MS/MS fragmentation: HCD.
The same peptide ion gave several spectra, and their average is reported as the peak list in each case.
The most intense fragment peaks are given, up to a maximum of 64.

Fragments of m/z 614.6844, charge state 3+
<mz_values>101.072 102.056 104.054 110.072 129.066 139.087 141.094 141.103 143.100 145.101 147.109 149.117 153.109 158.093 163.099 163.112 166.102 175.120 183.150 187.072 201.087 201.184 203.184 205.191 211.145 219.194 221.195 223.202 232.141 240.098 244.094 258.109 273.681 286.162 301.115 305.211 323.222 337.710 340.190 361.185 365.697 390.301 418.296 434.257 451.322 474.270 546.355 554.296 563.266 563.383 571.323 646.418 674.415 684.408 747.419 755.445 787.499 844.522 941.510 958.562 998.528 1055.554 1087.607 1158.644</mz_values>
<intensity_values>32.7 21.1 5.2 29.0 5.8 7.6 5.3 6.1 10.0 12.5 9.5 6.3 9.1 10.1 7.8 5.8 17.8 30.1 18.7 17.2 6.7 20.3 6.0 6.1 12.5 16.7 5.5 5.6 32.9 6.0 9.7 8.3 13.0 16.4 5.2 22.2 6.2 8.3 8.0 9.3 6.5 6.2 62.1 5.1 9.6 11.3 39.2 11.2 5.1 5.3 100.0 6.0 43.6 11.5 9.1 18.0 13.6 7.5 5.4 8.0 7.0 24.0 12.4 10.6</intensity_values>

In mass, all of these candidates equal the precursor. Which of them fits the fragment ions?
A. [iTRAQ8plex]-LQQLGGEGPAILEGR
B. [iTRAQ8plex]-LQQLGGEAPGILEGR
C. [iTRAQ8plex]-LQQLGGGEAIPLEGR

The answer is C, [iTRAQ8plex]-LQQLGGGEAIPLEGR. The matched b and y ions number 14 for A, 12 for B and 19 for C.

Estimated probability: 99%
Identified fragments:
101.072	imm(Q)
102.056	imm(E)
158.093	y1-NH3
175.120	y1
183.150	internal IP-CO
187.072	internal GE
201.087	internal EA
211.145	internal IP
232.141	y2
240.098	internal GEA-H2O
244.094	internal GGE
258.109	internal GEA
286.162	y5^2+
301.115	internal GGGE
305.211	tag ion
340.190	internal PLE
361.185	y3
390.301	a1
418.296	b1
474.270	y4
546.355	b2
554.296	y5-NH3
571.323	y5
646.418	a3
674.415	b3
684.408	y6
755.445	y7
787.499	b4
844.522	b5
941.510	y9
958.562	b7
998.528	y10
1055.554	y11
1087.607	b8
1158.644	b9